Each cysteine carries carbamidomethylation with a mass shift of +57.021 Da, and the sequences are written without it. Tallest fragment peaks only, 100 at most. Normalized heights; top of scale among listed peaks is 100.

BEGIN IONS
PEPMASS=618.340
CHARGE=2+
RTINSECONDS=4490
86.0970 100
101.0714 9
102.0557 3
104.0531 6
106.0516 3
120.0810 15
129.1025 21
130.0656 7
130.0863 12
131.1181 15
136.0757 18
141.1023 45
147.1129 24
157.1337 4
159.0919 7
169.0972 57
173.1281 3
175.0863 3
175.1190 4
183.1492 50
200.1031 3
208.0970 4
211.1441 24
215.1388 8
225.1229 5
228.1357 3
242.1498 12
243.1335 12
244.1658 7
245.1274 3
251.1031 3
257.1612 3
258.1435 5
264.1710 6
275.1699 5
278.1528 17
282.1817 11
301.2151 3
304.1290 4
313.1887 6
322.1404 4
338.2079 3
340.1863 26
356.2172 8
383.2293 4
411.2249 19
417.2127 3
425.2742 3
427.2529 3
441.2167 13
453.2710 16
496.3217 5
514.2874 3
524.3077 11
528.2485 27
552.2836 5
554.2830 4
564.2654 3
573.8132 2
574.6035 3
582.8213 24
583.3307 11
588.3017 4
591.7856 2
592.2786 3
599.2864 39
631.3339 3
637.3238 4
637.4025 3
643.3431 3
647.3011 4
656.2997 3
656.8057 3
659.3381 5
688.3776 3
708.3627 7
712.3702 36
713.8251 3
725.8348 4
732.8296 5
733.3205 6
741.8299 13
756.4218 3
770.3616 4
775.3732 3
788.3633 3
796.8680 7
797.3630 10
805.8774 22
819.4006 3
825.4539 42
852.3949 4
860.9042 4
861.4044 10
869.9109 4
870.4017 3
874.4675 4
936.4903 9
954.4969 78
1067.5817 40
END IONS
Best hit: APIELIASYMK (very high)
Elemental formula: C57H94N12O16S
Intensity explained: 72%
Bond coverage: 10 of 10
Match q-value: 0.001
Stretches of unproven order: none
Assigned peaks: immonium L/I (86.0970), y_8 (954.4969), b_2 (169.0972), internal PI-28 (183.1492), a_2 (141.1023), y_7 (825.4539), y_9 (1067.5817), y_5 (599.2864), y_6 (712.3702), y_4 (528.2485), internal PIE (340.1863), y_1 (147.1129), y_10^2 (582.8213), internal PI (211.1441), y_1-18 (129.1025), b_4 (411.2249), immonium Y (136.0757), y_2 (278.1528), internal PIEL (453.2710), y_3 (441.2167), y_1-17 (130.0863), internal IE (243.1335), b_3 (282.1817), b_5 (524.3077), y_8-18 (936.4903), internal IEL (356.2172), internal IE-28 (215.1388), b_3-18 (264.1710), immonium M (104.0531), internal IE-18 (225.1229), internal ASY-18 (304.1290), a_4 (383.2293), internal ASY (322.1404), internal ELIA (427.2529), internal SY (251.1031), immonium E (102.0557), internal IEL-18 (338.2079), y_10-18^2 (573.8132)

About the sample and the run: Sample organism: Segatella baroniae B14. Sample details: strain: B14; material: cells; medium: M2-B. Proteins were cut into peptides with trypsin. Acquired on Q Exactive HF with HCD.